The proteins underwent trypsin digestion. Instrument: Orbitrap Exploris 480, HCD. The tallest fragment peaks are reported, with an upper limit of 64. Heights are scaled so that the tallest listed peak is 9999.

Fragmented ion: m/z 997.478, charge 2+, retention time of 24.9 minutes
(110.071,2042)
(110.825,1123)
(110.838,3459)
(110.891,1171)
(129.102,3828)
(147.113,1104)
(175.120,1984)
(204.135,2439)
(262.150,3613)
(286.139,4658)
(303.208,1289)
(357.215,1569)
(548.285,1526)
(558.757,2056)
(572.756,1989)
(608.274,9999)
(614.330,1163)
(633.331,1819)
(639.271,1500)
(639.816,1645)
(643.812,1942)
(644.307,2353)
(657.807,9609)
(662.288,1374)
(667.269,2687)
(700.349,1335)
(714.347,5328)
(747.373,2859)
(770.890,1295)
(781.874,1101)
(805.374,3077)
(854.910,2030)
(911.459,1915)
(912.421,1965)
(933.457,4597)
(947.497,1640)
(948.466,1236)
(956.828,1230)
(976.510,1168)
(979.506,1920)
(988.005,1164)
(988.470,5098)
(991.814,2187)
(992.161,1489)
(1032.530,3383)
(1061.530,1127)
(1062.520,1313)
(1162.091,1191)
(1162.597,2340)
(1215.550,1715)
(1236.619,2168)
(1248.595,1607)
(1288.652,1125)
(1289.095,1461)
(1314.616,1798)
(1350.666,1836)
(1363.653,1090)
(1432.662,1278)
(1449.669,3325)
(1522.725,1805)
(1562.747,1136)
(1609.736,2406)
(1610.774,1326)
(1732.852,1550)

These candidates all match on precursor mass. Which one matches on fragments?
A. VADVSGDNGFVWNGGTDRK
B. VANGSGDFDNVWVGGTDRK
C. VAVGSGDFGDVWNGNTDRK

A
Compare the matched b and y ions: 13 for A, 3 for B and 3 for C.

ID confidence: secure
Marked peaks: 147.113 (y1); 633.331 (y6); 747.373 (y7); 933.457 (y8); 1032.530 (y9); 1236.619 (y11); 1350.666 (y12); 1522.725 (y14); 1609.736 (y15); 805.374 (y15^2+); 854.910 (y16^2+); 912.421 (y17^2+); 286.139 (b3); 129.102 (y1-18); 988.470 (p-18^2+)